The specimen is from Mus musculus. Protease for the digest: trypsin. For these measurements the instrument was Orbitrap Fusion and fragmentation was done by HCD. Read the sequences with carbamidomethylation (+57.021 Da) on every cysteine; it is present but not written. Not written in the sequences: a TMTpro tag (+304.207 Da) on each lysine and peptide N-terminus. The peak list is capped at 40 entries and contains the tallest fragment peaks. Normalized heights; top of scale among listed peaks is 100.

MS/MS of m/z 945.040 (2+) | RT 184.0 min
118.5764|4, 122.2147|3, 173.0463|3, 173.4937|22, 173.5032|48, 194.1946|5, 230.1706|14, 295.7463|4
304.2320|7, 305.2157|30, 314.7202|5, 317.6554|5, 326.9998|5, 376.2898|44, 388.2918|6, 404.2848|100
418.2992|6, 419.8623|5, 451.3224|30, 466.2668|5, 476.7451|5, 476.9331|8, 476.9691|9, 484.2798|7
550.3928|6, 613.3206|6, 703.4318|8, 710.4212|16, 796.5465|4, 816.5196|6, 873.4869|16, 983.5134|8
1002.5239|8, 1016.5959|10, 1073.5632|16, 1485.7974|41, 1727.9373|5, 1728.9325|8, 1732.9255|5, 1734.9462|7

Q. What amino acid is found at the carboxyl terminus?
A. Lysine, i.e. K.

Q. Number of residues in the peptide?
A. Residues: 11.

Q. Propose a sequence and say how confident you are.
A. VPTTLAEYCVK - 99%

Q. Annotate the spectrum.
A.
305.2157 → tag ion
376.2898 → a1
404.2848 → b1
451.3224 → y1
484.2798 → int. PTTLA
550.3928 → y2
613.3206 → int. PTTLAE
703.4318 → b4
710.4212 → y3
816.5196 → b5
873.4869 → y4
1002.5239 → y5
1016.5959 → b7
1073.5632 → y6
1485.7974 → y10

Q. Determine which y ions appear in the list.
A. y1, y2, y3, y4, y5, y6 and y10.

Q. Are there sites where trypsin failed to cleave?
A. It has none.

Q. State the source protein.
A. Ubiquitin-conjugating enzyme E2 R1 (Cdc34, Q8CFI2), residues 183 to 193 (shared; other genes: 1).

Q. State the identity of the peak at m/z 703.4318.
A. The ion b4 accounts for m/z 703.4318: the first 4 residues (VPTT), charge 1+.